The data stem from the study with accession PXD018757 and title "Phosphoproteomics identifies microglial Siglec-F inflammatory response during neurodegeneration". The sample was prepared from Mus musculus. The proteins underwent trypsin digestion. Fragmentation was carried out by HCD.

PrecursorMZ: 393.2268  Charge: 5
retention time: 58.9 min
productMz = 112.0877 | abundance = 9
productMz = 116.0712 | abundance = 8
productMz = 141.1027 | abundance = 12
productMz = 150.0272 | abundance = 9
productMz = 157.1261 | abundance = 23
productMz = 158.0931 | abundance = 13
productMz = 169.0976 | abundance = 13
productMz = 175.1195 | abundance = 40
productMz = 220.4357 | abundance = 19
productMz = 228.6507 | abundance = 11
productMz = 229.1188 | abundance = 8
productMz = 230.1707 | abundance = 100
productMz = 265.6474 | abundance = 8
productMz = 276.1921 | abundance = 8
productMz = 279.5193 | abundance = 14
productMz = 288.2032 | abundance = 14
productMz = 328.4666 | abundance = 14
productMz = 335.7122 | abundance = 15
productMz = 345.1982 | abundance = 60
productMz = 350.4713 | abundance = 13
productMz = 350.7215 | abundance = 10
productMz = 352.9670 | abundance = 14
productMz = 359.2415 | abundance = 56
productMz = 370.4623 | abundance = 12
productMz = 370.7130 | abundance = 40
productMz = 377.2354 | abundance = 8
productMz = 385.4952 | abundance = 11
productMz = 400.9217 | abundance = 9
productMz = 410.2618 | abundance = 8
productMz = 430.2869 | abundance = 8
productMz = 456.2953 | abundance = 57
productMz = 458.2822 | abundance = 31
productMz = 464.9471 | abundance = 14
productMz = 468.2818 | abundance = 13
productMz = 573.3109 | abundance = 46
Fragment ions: 175.1195 y1 | 288.2032 y2 | 359.2415 y3 | 456.2953 y4 | 228.6507 y4++ | 345.1982 b1 | 458.2822 b2 | 573.3109 b3 | 158.0931 y1-NH3 | 430.2869 a2 | 141.1027 PA-CO internal | 169.0976 PA internal | 229.1188 LD internal | 410.2618 PRR internal | 112.0877 imm(R-NH3) | 230.1707 whole tag
Top candidate: [TMT6plex]-DLDK[TMT6plex]PRRS[Phospho]PALR, 0.99
Modifications: a TMT 6/10/11-plex tag on the N-terminus, a TMT 6/10/11-plex tag on K4 and phosphorylation on S8; Monoisotopic mass: 1961.0977 Da; Mass error: -0.1 ppm; Intensity explained: 65%; Backbone bonds with an ion: 7 of 11; Organism: Mus musculus; Residues whose order the peaks leave open: K4-S8